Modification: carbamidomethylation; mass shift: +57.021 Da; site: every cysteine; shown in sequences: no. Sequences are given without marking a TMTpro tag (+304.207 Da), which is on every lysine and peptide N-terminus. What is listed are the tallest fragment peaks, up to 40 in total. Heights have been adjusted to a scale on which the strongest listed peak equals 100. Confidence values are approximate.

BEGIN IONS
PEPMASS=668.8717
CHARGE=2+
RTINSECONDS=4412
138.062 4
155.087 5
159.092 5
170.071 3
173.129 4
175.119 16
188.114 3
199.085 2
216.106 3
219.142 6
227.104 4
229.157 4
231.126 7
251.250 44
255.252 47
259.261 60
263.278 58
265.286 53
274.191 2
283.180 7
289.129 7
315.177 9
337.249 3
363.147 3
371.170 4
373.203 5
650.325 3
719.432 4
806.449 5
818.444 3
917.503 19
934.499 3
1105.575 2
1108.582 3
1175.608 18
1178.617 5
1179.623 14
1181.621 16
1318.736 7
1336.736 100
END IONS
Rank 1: DVSLSQEVR (90%)
PTMs: only the fixed ones | Calculated mass: 1335.7319 Da | Mass error: -2.3 ppm | Intensity explained: 27% | Stretches of unproven order: S3-L4
Labelled peaks: 175.119 -> y1, 274.191 -> y2, 719.432 -> b4, 806.449 -> b5, 818.444 -> y7, 917.503 -> y8, 934.499 -> b6, 1336.736 -> precursor

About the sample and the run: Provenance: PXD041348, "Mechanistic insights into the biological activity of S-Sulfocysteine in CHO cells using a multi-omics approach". Origin (species): Cricetulus griseus. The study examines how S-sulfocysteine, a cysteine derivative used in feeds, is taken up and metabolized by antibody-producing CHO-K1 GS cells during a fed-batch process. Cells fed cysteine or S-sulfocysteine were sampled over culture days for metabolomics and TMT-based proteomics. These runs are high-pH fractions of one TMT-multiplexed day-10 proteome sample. The sample: run type: fraction series; strain: CHO-K1 GS; material: cells; extract: tryptic peptides, high pH reversed-phase fraction; fraction: fraction 1. Cleaved with trypsin. Which instrument? timsTOF Pro.